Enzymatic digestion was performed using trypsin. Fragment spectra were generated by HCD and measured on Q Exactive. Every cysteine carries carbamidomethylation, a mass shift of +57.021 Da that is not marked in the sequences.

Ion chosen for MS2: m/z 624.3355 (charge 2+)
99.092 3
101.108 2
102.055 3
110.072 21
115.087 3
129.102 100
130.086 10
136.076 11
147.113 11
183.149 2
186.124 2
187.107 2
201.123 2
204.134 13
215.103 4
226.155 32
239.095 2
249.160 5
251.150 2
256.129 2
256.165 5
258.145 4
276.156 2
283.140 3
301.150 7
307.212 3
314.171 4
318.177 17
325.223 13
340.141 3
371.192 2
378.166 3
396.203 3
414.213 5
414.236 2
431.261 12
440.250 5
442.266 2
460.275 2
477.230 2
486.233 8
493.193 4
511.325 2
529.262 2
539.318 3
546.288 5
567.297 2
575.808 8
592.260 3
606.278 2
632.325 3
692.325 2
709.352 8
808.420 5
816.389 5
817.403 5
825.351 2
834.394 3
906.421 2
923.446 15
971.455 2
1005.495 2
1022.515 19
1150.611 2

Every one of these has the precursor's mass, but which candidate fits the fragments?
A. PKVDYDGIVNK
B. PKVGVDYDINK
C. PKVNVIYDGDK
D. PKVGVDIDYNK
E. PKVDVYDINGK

Select E (PKVDVYDINGK).

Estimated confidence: confident, 99%
Matched peaks: {"y1+": 147.113, "y2+": 204.134, "y3+": 318.177, "y4+": 431.261, "y5+": 546.288, "y6+": 709.352, "y7+": 808.420, "y8+": 923.446, "y9+": 1022.515, "y10+": 1150.611, "y10++": 575.808, "b2+": 226.155, "b3+": 325.223, "b4+": 440.250, "b5+": 539.318, "b7+": 817.403, "y1-H2O+": 129.102, "y1-NH3+": 130.086, "y2-H2O+": 186.124, "y2-NH3+": 187.107, "y3-NH3+": 301.150, "y4-NH3+": 414.236, "y5-NH3+": 529.262, "y6-NH3+": 692.325, "y7-NH3++": 396.203, "y8-NH3+": 906.421, "y9-NH3+": 1005.495, "y10-NH3++": 567.297, "b3-H2O+": 307.212, "a5+": 511.325, "int. VD": 215.103, "int. VDV": 314.171, "int. DVY": 378.166, "int. KVDV": 442.266, "int. VDVY": 477.230, "int. DVYD": 493.193, "imm(K)": 101.108, "imm(Y)": 136.076}